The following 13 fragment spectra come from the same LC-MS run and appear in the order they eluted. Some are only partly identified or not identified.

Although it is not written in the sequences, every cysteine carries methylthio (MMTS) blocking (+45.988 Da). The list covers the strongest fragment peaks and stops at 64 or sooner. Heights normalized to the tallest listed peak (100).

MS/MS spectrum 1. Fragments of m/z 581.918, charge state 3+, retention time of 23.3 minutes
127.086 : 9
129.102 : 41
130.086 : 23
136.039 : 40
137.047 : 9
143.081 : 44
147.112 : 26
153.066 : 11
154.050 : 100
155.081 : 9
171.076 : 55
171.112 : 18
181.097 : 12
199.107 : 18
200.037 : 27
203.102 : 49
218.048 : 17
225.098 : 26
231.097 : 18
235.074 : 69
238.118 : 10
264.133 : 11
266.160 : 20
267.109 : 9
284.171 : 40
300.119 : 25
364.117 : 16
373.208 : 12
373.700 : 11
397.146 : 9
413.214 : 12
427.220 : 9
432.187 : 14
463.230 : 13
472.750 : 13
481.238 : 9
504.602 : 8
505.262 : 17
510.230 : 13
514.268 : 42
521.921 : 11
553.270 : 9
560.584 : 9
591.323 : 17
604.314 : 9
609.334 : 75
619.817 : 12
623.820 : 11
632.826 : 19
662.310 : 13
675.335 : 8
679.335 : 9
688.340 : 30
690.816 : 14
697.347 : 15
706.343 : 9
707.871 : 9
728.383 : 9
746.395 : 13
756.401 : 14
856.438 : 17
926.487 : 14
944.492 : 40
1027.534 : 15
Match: SM[Oxidation]EGPTT[Phospho]PTHPVEHK [99%]
Fragment assignments: 609.334 y5+, 235.074 b2+, 171.076 b2-CH4SO+, 514.268 y9-H3PO4++, 129.102 y1-H2O+, 944.492 y8+, 284.171 y2+, 147.112 y1+, 300.119 b3-CH4SO+, 130.086 y1-NH3+, 266.160 y2-H2O+, 591.323 y5-H2O+, 364.117 b3+, 1027.534 y9-H3PO4+, 690.816 y12++, 926.487 y8-H2O+, 662.310 y11++, 463.230 internal-HPVE, 746.395 y6+, 472.750 y8++, 413.214 y3+, 373.700 y6++, 706.343 y13-H3PO4++, 560.584 prec-CH4SO+++, 728.383 y6-H2O+

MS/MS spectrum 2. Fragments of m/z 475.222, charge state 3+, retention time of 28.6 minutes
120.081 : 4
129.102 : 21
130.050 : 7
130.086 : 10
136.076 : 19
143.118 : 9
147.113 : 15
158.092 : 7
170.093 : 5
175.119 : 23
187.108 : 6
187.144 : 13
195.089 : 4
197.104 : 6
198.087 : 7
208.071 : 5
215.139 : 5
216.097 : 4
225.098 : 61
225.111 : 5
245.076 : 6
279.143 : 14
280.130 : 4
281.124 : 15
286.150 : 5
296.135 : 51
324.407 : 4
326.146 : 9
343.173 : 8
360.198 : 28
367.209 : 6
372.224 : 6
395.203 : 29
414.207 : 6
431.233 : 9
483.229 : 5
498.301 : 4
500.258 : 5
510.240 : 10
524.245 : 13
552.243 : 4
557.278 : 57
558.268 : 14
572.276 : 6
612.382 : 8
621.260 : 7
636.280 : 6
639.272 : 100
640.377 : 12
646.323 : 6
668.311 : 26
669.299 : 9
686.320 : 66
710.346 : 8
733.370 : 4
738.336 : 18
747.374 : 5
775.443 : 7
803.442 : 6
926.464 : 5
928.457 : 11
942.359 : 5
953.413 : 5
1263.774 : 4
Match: SHAVEDVEGS[Dehydrated]AGQR [90%]
Fragment assignments: 639.272 b6+, 686.320 y7+, 225.098 b2+, 557.278 y6+, 296.135 b3+, 395.203 b4+, 360.198 y3+, 668.311 y7-H2O+, 175.119 y1+, 738.336 b7+, 279.143 y6++, 524.245 b5+, 669.299 y7-NH3+, 326.146 internal-S[Dehydrated]AGQ, 431.233 y4+, 343.173 y3-NH3+, 710.346 a7+, 158.092 y1-NH3+, 621.260 b6-H2O+, 198.087 internal-GS[Dehydrated]A, 245.076 internal-ED, 414.207 y4-NH3+, 197.104 a2+, 367.209 a4+, 483.229 y5-NH3+, 500.258 y5+, 286.150 y2-NH3+, 552.243 b12-H2O++

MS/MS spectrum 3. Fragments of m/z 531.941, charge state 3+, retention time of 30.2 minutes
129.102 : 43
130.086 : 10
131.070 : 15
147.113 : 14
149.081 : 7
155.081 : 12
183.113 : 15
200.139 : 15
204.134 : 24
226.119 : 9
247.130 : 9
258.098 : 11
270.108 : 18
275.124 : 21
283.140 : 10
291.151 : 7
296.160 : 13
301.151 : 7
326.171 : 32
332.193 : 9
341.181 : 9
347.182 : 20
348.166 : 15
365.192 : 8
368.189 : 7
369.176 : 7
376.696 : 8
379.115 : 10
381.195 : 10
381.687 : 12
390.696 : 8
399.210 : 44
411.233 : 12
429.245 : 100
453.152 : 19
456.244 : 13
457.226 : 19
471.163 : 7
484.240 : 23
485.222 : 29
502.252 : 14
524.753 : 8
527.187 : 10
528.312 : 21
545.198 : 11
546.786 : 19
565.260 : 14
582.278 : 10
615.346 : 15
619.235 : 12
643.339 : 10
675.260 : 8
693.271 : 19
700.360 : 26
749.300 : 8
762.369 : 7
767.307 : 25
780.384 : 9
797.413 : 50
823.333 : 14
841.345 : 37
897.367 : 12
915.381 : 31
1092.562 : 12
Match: QVHHPPTPGDVPGAGK [99%]
Fragment assignments: 429.245 y5+, 797.413 prec++, 399.210 b7++, 129.102 y1-H2O+, 485.222 b4-NH3+, 700.360 y8+, 204.134 y2+, 484.240 b4-H2O+, 528.312 y6+, 275.124 internal-HH, 347.182 b3-H2O+, 546.786 y12++, 270.108 internal-PGD, 200.139 a2+, 348.166 b3-NH3+, 502.252 b4+, 565.260 internal-PPTPGD, 147.113 y1+, 296.160 internal-PPT, 155.081 internal-PG, 1092.562 y12+, 283.140 internal-PGAG, 582.278 b5-NH3+, 130.086 y1-NH3+, 643.339 y7+, 332.193 y4+, 226.119 internal-PGA, 247.130 internal-HH-CO, 780.384 b7-NH3+, 524.753 b10-H2O++, 390.696 b7-NH3++, 365.192 b3+, 291.151 b5-H2O++, 369.176 internal-PGDV

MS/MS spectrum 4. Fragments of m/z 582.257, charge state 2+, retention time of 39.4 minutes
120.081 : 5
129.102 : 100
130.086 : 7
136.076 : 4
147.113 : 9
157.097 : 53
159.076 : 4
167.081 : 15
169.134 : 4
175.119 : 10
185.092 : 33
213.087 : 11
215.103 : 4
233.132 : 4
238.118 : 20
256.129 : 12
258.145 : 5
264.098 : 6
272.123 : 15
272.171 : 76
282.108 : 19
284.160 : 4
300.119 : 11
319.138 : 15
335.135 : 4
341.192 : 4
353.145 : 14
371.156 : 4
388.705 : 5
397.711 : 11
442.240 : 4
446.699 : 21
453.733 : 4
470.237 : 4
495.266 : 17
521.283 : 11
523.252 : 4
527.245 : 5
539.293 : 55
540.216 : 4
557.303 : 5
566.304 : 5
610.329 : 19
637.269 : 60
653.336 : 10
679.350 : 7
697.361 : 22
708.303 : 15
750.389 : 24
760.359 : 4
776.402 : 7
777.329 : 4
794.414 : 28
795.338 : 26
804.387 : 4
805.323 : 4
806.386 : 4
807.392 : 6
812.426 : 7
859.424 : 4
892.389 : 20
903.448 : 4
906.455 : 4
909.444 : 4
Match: GVDPSAPTS[Phospho]PR [98%]
Fragment assignments: 129.102 a2+, 272.171 y2+, 637.269 y5+, 539.293 y5-H3PO4+, 157.097 b2+, 185.092 internal-PS, 794.414 y8-H3PO4+, 795.338 y7+, 697.361 y7-H3PO4+, 446.699 y8++, 892.389 y8+, 238.118 internal-PSA-H2O, 282.108 internal-DPS-H2O, 610.329 y6-H3PO4+, 272.123 b3+, 319.138 y5++, 167.081 internal-PS-H2O, 708.303 y6+, 256.129 internal-PSA, 300.119 internal-DPS, 213.087 internal-DP, 397.711 y8-H3PO4++, 175.119 y1+, 527.245 b6+, 159.076 internal-SA, 341.192 y3-H3PO4+, 442.240 y4-H3PO4+, 909.444 y9-H3PO4+, 540.216 y4+, 371.156 internal-DPSA, 777.329 y7-H2O+, 215.103 internal-VD

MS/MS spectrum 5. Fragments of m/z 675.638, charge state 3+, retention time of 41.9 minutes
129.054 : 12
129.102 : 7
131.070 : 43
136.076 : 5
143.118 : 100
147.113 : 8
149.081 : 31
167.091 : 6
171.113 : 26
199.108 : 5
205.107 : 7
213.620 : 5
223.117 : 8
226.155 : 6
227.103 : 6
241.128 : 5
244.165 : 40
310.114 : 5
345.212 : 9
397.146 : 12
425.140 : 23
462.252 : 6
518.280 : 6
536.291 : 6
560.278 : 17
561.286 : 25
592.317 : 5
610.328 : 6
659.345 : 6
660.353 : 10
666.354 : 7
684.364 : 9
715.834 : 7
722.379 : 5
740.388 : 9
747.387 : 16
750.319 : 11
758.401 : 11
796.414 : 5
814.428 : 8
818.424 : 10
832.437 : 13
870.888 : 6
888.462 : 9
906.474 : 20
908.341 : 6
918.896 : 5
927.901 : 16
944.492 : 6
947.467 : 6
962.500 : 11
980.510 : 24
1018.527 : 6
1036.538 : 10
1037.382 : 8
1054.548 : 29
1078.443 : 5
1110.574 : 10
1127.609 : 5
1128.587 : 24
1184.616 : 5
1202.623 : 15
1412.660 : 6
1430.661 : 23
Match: AVDN[Deamidated]GHPGEAEEASVSETPK [95%]
Fragment assignments: 143.118 a2+, 244.165 y2+, 171.113 b2+, 561.286 y5+, 1430.661 y14+, 425.140 internal-DN[Deamidated]GH, 747.387 y7+, 927.901 y18++, 818.424 y8+, 660.353 y6+, 345.212 y3+, 147.113 y1+, 715.834 y14++, 129.102 y1-H2O+, 226.155 y2-H2O+, 1412.660 y14-H2O+, 947.467 y9+, 310.114 internal-N[Deamidated]GH, 1078.443 b11+, 918.896 y18-H2O++

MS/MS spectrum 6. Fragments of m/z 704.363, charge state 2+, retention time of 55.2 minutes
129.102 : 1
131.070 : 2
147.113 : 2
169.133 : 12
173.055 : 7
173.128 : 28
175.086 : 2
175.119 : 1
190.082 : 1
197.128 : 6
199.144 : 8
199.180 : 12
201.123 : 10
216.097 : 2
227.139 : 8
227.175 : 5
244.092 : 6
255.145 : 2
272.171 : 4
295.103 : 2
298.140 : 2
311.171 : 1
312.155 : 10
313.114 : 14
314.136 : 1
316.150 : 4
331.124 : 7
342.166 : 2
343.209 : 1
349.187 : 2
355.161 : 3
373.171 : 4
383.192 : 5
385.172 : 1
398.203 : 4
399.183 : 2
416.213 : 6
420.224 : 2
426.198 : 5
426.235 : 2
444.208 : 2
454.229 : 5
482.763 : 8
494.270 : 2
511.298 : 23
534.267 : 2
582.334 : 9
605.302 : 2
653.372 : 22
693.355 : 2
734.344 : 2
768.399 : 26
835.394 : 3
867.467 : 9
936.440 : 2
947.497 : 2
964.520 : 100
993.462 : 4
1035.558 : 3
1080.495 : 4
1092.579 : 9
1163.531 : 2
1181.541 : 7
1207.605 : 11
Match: SIDGAPVDAAPAAPR [99%]
Fragment assignments: 964.520 y10+, 173.128 a2+, 768.399 y8+, 511.298 y5+, 653.372 y7+, 169.133 internal-PV-CO, 1207.605 y13+, 201.123 b2+, 312.155 internal-PVD, 867.467 y9+, 1092.579 y12+, 582.334 y6+, 482.763 y10++, 173.055 internal-DG, 416.213 a5+, 244.092 internal-DGA, 197.128 internal-PV, 383.192 internal-APVD, 426.198 b5-H2O+, 454.229 internal-PVDAA, 272.171 y2+, 373.171 b4+, 316.150 b3+, 355.161 b4-H2O+, 1035.558 y11+, 494.270 y5-NH3+, 255.145 y2-NH3+, 444.208 b5+, 298.140 b3-H2O+, 947.497 y10-NH3+, 175.119 y1+, 311.171 internal-AAPA, 343.209 y3+

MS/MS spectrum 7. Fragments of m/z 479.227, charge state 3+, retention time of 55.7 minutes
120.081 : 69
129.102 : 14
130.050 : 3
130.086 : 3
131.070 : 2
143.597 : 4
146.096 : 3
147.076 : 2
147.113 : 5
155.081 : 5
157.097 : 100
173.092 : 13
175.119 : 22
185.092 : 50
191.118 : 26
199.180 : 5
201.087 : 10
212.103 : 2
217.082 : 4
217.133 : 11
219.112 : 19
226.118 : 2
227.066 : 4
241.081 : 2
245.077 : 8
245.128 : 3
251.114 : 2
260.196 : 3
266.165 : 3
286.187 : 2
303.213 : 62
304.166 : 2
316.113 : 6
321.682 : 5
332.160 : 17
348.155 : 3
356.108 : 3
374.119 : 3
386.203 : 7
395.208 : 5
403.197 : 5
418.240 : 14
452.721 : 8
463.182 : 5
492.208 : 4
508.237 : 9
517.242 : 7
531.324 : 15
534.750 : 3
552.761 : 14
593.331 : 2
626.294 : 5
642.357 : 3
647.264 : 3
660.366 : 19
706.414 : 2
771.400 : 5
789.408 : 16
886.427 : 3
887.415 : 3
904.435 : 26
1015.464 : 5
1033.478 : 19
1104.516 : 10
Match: [Delta:H(2)C(2)]-SAFAEDEELDKR [90%]
Fragment assignments: 157.097 a2+, 120.081 F immonium, 303.213 y2+, 185.092 b2+, 191.118 internal-AF-CO, 904.435 y7+, 175.119 y1+, 219.112 internal-AF, 1033.478 y8+, 660.366 y5+, 332.160 b3+, 789.408 y6+, 531.324 y4+, 418.240 y3+, 552.761 y9++, 173.092 internal-AE-CO, 1104.516 y9+, 201.087 internal-AE, 508.237 y8-H2O++, 245.077 internal-ED, 452.721 y7++, 517.242 y8++, 386.203 y6-H2O++, 316.113 internal-AED, 626.294 y10++, 1015.464 y8-H2O+, 403.197 b4+, 463.182 internal-FAED, 321.682 y5-H2O++, 771.400 y6-H2O+, 395.208 y6++, 217.082 internal-ED-CO, 143.597 y2-NH3++, 227.066 internal-ED-H2O, 348.155 internal-FAE, 374.119 internal-EDE, 886.427 y7-H2O+, 266.165 y4++, 356.108 internal-EDE-H2O, 642.357 y5-H2O+, 887.415 y7-NH3+, 647.264 b6+, 304.166 a3+, 286.187 y2-NH3+

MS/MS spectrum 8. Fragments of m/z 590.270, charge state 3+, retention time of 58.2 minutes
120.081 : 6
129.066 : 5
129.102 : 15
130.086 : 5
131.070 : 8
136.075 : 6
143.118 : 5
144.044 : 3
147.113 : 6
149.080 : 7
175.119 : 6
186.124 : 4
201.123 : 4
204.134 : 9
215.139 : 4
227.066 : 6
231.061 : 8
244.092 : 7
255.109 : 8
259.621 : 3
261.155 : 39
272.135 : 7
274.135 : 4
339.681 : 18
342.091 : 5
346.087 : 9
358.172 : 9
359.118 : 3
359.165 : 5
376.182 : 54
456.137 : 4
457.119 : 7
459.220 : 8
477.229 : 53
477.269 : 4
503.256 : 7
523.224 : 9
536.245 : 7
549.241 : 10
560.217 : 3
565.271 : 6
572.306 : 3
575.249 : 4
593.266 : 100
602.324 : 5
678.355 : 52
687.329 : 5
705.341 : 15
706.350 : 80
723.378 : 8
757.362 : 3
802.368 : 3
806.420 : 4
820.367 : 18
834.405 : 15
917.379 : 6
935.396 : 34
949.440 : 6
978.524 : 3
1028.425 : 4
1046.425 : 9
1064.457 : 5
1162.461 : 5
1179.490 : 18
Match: DRYTGLQDDDLTN[Deamidated]GGK [99%]
Fragment assignments: 593.266 b5+, 706.350 b6+, 376.182 y4+, 477.229 y5+, 678.355 a6+, 261.155 y3+, 935.396 y9+, 1179.490 b10+, 820.367 y8+, 705.341 y7+, 129.102 y1-H2O+, 834.405 b7+, 204.134 y2+, 523.224 y10-H2O++, 346.087 internal-DDD, 358.172 y4-H2O+, 1046.425 y10-NH3+, 255.109 b2-NH3+, 459.220 y5-H2O+, 231.061 internal-DD, 536.245 b4+, 244.092 internal-QD, 272.135 b2+, 949.440 b8+, 917.379 y9-H2O+, 565.271 a5+, 136.075 Y immonium, 147.113 y1+, 130.086 y1-NH3+, 687.329 y7-H2O+, 1162.461 b10-NH3+, 1064.457 b9+, 215.139 internal-LT, 186.124 y2-H2O+, 259.621 b4-H2O++, 572.306 y6-H2O+, 359.118 internal-QDD

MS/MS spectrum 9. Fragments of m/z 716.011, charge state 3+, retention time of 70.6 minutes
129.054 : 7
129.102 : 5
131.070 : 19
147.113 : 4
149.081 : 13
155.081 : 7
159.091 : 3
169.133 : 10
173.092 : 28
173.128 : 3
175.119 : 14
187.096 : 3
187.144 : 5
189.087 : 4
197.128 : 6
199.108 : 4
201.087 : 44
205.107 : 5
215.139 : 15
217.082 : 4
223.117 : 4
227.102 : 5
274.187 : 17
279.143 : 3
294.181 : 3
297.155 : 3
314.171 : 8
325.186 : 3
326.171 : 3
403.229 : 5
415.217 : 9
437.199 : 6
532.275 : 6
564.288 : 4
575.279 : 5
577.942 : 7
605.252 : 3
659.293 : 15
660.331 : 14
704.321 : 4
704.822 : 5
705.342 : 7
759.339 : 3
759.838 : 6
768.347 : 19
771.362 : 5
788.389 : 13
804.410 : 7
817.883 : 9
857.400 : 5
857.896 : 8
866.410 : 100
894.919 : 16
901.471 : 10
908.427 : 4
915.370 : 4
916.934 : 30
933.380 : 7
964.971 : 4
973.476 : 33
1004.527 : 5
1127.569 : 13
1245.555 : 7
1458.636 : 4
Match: AEITPVQEEPEIQQEEVR with a sodium ion in place of a proton (+21.982 Da) (unlocalised) [90%]
Fragment assignments: 866.410 y14++, 201.087 b2+, 973.476 y16++, 916.934 y15++, 173.092 a2+, 768.347 y12++, 274.187 y2+, 215.139 internal-IT, 175.119 y1+, 660.331 y5+, 788.389 y6+, 1127.569 y9+, 169.133 internal-PV-CO, 901.471 y7+, 415.217 b4+, 817.883 y13++, 314.171 b3+, 857.896 y14-NH3++, 1245.555 b11+, 759.838 y12-NH3++, 532.275 y4+, 197.128 internal-PV, 187.144 internal-IT-CO, 857.400 y14-H2O++, 403.229 y3+, 227.102 internal-EP, 771.362 y6-NH3+, 704.822 y11++ isotope, 908.427 y15-NH3++, 704.321 y11++, 564.288 y9++, 964.971 y16-NH3++, 199.108 internal-TP, 759.339 y12-H2O++, 605.252 internal-PVQE[Cation:Na]E, 325.186 internal-PVQ

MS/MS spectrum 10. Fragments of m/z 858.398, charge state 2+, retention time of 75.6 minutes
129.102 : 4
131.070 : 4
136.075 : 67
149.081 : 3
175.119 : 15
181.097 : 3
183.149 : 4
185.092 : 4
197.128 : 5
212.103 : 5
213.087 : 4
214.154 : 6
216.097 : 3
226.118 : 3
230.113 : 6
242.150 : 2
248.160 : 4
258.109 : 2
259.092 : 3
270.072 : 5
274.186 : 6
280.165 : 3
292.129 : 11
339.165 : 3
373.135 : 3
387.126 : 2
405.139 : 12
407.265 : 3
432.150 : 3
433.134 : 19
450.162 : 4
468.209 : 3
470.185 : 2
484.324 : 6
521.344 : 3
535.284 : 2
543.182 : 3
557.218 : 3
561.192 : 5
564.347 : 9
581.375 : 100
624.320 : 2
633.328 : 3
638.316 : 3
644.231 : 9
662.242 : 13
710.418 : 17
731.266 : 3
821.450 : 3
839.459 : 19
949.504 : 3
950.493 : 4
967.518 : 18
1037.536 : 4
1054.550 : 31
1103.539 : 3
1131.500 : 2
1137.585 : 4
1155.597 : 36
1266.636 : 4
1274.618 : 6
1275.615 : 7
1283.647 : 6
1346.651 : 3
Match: GN[Ammonia-loss]DYQTSQEEPPLVR [70%]
Fragment assignments: 581.375 y5+, 136.075 Y immonium, 1155.597 y10+, 1054.550 y9+, 433.134 b4+, 839.459 y7+, 967.518 y8+, 710.418 y6+, 175.119 y1+, 662.242 b6+, 405.139 a4+, 292.129 internal-YQ, 644.231 b6-H2O+, 564.347 y5-NH3+, 230.113 internal-QT, 274.186 y2+, 1283.647 y11+, 484.324 y4+, 212.103 internal-QT-H2O, 561.192 b5+, 270.072 b3+, 1266.636 y11-NH3+, 1137.585 y10-H2O+, 950.493 y8-NH3+, 633.328 y11-H2O++, 731.266 b7-H2O+, 949.504 y8-H2O+, 543.182 b5-H2O+, 821.450 y7-H2O+, 259.092 internal-EE, 407.265 internal-PPLV, 216.097 internal-SQ, 258.109 internal-QE

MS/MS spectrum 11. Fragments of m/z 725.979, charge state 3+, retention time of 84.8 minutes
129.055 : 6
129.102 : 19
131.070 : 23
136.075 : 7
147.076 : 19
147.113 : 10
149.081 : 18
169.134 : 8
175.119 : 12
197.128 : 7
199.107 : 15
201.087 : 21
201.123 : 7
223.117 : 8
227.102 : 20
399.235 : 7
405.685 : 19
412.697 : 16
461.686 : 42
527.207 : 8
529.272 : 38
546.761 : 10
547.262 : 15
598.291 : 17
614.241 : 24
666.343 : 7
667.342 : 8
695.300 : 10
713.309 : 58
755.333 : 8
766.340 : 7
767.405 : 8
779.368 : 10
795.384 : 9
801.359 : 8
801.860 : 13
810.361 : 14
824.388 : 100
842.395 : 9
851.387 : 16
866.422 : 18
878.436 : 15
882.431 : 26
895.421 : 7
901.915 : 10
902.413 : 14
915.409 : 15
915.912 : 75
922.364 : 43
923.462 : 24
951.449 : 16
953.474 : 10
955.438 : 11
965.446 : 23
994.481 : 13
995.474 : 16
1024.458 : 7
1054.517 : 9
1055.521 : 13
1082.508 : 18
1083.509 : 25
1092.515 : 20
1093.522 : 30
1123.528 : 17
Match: VPSADQDPLAEMPES[Phospho]PQER [95%]
Fragment assignments: 824.388 y7-H3PO4+, 713.309 b7+, 922.364 y7+, 461.686 y7++, 529.272 y4+, 614.241 internal-PSADQD, 1123.528 b11+, 412.697 y7-H3PO4++, 810.361 b8+, 994.481 b10+, 175.119 y1+, 955.438 y8-H3PO4+, 695.300 b7-H2O+, 169.134 a2+, 527.207 y8++, 197.128 b2+

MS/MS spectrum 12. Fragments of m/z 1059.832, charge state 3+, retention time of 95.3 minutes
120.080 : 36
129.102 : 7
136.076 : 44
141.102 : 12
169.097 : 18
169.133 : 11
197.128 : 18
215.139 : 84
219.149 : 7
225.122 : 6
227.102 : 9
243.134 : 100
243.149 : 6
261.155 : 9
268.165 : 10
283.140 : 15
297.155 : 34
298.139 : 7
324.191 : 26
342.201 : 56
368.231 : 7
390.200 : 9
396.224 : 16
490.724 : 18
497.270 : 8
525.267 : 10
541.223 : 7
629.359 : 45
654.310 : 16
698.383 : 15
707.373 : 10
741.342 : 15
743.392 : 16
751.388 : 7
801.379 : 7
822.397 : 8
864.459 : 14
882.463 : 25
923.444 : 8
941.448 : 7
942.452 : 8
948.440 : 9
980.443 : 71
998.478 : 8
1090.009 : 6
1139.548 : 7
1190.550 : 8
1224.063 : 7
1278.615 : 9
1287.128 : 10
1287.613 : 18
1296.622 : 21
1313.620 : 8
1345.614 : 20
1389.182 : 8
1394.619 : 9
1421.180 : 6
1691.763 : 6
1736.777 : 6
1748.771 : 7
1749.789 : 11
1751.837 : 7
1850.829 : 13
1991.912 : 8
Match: EIVFPAQVEESVTGPEAADEVPSS[Phospho]PKQEK [85%]
Fragment assignments: 243.134 b2+, 215.139 a2+, 980.443 y8+, 342.201 b3+, 629.359 y5+, 120.080 F immonium, 297.155 internal-PAQ, 324.191 b3-H2O+, 882.463 y8-H3PO4+, 169.097 internal-PA, 490.724 y8++, 197.128 internal-VP, 654.310 internal-PAQVEE, 396.224 internal-PAQV, 698.383 y6-H3PO4+, 141.102 internal-PA-CO, 1749.789 y16+ isotope, 169.133 internal-VP-CO, 525.267 internal-PAQVE, 227.102 internal-PE, 1394.619 y12+, 1190.550 y10-H2O+, 1748.771 y16+, 298.139 internal-PEA, 1751.837 y17-H3PO4+, 129.102 y1-H2O+, 1691.763 y15+, 225.122 b2-H2O+

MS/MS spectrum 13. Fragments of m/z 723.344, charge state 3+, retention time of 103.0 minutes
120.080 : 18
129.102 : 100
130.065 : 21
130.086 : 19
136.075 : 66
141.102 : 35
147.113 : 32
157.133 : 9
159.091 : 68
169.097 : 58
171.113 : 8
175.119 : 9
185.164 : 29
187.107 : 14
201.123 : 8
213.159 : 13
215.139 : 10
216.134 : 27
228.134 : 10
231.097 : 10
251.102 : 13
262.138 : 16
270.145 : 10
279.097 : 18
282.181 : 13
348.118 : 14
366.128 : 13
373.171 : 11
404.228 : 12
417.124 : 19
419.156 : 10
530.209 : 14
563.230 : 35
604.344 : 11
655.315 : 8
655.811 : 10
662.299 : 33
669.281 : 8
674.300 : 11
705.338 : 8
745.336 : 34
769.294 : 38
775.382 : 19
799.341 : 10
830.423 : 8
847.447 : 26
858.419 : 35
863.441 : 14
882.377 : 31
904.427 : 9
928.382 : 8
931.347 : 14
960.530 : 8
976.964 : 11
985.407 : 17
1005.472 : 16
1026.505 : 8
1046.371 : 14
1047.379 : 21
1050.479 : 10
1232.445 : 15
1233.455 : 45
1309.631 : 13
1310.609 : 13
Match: SKLDDDAIPALTEIVGDEDK and an aluminium ion in place of three protons (+23.958 Da), position not fixed by the fragments [90%]
Fragment assignments: 129.102 y1-H2O+, 563.230 y5+, 858.419 b8+, 745.336 b7+, 662.299 y6+, 147.113 y1+, 216.134 b2+, 130.086 y1-NH3+, 775.382 y7+, 417.124 internal-DDDA, 262.138 y2+, 1310.609 y12+, 282.181 internal-AIP, 373.171 b7++, 674.300 b6+, 655.811 y12++, 1026.505 b10+, 830.423 a8+, 928.382 y8+

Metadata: The sample originates from Marchantia polymorpha. The protease here was trypsin. The mass spectrometer used was Orbitrap Exploris 480, with HCD as the fragmentation method.